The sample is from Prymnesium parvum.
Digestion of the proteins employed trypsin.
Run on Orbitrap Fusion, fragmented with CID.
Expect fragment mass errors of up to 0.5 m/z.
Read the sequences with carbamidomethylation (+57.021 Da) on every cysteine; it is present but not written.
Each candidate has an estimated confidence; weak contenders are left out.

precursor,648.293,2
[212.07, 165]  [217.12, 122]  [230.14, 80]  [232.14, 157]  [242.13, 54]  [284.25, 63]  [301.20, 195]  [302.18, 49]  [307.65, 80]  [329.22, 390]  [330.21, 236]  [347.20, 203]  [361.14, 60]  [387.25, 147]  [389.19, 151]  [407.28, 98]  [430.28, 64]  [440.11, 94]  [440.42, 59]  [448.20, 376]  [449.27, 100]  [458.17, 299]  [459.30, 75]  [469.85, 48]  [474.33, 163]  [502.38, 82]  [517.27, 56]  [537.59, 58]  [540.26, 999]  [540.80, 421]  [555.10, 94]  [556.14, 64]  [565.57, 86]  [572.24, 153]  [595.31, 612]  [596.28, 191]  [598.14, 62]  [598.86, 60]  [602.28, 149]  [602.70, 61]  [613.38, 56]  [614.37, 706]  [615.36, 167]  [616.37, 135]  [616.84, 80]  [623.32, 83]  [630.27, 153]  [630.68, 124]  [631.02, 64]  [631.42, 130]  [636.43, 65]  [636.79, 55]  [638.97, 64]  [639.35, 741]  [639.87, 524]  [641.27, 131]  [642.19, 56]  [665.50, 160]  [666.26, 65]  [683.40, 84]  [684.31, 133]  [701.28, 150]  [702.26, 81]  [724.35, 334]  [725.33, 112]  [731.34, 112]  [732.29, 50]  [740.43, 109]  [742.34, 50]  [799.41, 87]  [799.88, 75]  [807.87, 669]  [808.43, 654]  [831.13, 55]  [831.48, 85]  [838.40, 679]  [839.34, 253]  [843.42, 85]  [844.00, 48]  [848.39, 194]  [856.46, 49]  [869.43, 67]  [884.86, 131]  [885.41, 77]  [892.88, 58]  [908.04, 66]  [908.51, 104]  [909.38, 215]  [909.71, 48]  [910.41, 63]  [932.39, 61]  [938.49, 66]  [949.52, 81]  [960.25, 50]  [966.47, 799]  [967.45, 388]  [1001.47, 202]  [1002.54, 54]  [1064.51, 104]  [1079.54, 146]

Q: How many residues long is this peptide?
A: It contains 12 residues.

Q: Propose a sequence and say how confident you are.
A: TDLGANEFTDGR (very strong)

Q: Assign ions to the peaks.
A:
- y2 +GR, 232.14
- y3 +D, 347.20
- y4 +T, 448.20
- y5 +F, 595.31
- y6 +E, 724.35
- y7 +N, 838.40
- y8 +A, 909.38
- y9 +G, 966.47
- y10 +L, 1079.54
- y10++, 540.26
- b2 +TD, 217.12
- b4 +LG, 387.25
- b5 +A, 458.17
- b6 +N, 572.24
- b7 +E, 701.28
- b8 +F, 848.39
- b9 +T, 949.52
- b10 +D, 1064.51
- y3-H2O, 329.22
- b7-H2O, 683.40
- b7-NH3, 684.31
- b9-NH3, 932.39
- precursor-H2O++, 639.35
- y4 13C, 449.27
- b5 13C, 459.30
- y5 13C, 596.28
- b7 13C, 702.26
- y6 13C, 725.33
- y7 13C, 839.34
- y9 13C, 967.45

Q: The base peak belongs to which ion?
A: The signal at m/z 540.26 corresponds to y10++, namely the last 10 residues (LGANEFTDGR), charge 2+.

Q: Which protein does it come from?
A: CobW C-terminal domain-containing protein (AB1Y20_007273, A0AB34IUB9), residues 188 to 199.

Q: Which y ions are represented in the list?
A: y2, y3, y4, y5, y6, y7, y8, y9 and y10.